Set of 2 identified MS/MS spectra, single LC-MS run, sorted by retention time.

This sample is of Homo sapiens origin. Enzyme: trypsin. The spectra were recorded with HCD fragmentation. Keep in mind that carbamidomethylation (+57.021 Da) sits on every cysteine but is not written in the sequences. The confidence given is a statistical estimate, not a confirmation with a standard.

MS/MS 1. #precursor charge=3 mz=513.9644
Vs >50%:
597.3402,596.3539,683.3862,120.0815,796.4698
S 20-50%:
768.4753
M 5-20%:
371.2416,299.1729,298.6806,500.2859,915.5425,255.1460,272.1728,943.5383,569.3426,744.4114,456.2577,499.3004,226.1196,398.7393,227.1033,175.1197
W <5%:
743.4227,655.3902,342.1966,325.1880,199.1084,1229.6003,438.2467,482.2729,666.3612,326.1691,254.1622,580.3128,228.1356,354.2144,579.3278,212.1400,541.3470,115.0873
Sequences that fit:
* RPTTLNLFPQ(deam)VPR (strong)
* RPTTLNLFPQVPR with an M+1 precursor (very weak)
Annotated peaks, assuming the first: 120.0815 is Imm-F; 175.1197 is y1; 199.1084 is PT internal; 227.1033 is PQ(deam) internal; 228.1356 is LN internal; 254.1622 is b2; 255.1460 is y2-17; 272.1728 is y2; 299.1729 is y5(2+); 342.1966 is b6(2+); 354.2144 is y3-17; 371.2416 is y3; 398.7393 is b7(2+); 438.2467 is b4-18; 456.2577 is b4; 482.2729 is y4-18; 500.2859 is y4; 541.3470 is a5; 569.3426 is b5; 580.3128 is y5-17; 597.3402 is y5; 655.3902 is a6; 666.3612 is b6-17; 683.3862 is b6; 744.4114 is y6; 768.4753 is a7; 796.4698 is b7; 915.5425 is a8; 943.5383 is b8

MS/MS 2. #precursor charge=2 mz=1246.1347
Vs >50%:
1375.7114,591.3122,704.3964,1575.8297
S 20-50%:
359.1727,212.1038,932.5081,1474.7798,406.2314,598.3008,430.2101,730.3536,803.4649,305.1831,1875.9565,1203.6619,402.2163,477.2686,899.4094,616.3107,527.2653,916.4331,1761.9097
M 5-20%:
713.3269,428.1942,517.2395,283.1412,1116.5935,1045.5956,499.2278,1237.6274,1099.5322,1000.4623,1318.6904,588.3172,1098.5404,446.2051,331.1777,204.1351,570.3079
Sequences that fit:
* APNFSVNWTVGDSAIEVINATTGK (very strong)
Annotated peaks: 204.1351 is y2; 212.1038 is PN internal; 283.1412 is b3; 305.1831 is y3; 359.1727 is PNF internal; 402.2163 is a4; 406.2314 is y4; 430.2101 is b4; 446.2051 is PNFS internal; 477.2686 is y5; 499.2278 is b5-18; 517.2395 is b5; 588.3172 is a6; 591.3122 is y6; 598.3008 is b6-18; 616.3107 is b6; 704.3964 is y7; 713.3269 is b7-17; 730.3536 is b7; 803.4649 is y8; 899.4094 is b8-17; 916.4331 is b8; 932.5081 is y9; 1000.4623 is b9-17; 1045.5956 is y10; 1098.5404 is b10-18; 1099.5322 is b10-17; 1203.6619 is y12; 1237.6274 is precursor-17(2+); 1318.6904 is y13; 1375.7114 is y14; 1474.7798 is y15; 1575.8297 is y16; 1761.9097 is y17; 1875.9565 is y18